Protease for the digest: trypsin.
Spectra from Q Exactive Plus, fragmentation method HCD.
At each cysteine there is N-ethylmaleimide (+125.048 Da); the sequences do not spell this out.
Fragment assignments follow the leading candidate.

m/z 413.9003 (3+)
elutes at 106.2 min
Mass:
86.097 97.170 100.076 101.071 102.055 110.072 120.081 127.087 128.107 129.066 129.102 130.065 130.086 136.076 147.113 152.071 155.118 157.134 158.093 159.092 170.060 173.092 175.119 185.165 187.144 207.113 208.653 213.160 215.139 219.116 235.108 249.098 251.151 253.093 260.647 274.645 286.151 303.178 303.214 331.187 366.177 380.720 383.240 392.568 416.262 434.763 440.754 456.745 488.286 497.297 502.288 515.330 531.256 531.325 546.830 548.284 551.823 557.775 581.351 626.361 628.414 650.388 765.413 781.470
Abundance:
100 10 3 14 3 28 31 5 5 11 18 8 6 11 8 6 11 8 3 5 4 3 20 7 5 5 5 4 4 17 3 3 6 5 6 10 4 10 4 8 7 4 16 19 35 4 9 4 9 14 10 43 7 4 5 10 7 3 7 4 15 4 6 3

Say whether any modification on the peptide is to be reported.
Yes, namely oxidation on M1.

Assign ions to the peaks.
- y(1)+, 175.119
- y(2)+, 303.178
- y(3)+, 416.262
- y(4)+, 515.330
- y(5)+, 628.414
- y(6)++, 383.240
- y(7)++, 440.754
- y(8)++, 497.297
- y(9)++, 546.830
- y(1)-NH3+, 158.093
- y(2)-NH3+, 286.151
- y(8)-H2O++, 488.286
- b(5)-CH4SO+, 548.284
- a(2)+, 219.116
- p-CH4SO+++, 392.568
- VL-CO internal, 185.165
- VL internal, 213.160
- HL internal, 251.151
- DH internal, 253.093
- LDH internal, 366.177
- imm(L/I), 86.097
- imm(Q), 101.071
- imm(H), 110.072

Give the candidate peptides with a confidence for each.
M[Oxidation]VLDHLVIQR
ID confidence: firm